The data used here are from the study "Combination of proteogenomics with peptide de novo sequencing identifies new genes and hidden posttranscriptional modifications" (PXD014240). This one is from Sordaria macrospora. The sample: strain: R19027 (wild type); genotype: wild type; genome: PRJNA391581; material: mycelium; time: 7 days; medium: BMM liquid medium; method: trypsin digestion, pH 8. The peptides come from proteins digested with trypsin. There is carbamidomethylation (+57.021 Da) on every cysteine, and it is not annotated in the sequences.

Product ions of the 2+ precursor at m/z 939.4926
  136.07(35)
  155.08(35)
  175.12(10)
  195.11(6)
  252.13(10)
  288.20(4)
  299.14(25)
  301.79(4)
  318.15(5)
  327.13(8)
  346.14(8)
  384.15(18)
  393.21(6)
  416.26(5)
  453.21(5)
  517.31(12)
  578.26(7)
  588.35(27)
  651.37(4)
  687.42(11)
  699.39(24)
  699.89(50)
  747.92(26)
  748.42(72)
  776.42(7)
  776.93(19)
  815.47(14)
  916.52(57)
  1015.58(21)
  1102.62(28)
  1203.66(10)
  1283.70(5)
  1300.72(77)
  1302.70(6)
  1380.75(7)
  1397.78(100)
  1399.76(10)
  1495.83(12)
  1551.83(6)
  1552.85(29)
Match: YYGPPPTSVTQVATQIR
Match probability: 99%
Molecular formula: C85H132N22O26 | Theoretical neutral mass: 1876.9683 Da | Precursor mass error: +1.2 ppm | Explained intensity: 74% | Species: Sordaria macrospora | Precursor neutral mass: 1876.971 Da | Order not shown by the fragments: none
Annotation: 136.07 [immonium Y], 155.08 [int. GP], 175.12 [y(1)], 195.11 [int. PP], 252.13 [int. GPP], 288.20 [y(2)], 299.14 [a(2)], 318.15 [int. YGP], 327.13 [b(2)], 384.15 [b(3)], 393.21 [int. PPPT], 416.26 [y(3)], 517.31 [y(4)], 578.26 [b(5)], 588.35 [y(5)], 687.42 [y(6)], 699.39 [y(13)^2], 747.92 [y(14)^2], 776.42 [y(15)^2], 815.47 [y(7)], 916.52 [y(8)], 1015.58 [y(9)], 1102.62 [y(10)], 1203.66 [y(11)], 1283.70 [y(12)-NH3], 1300.72 [y(12)], 1380.75 [y(13)-NH3], 1397.78 [y(13)], 1551.83 [y(15)]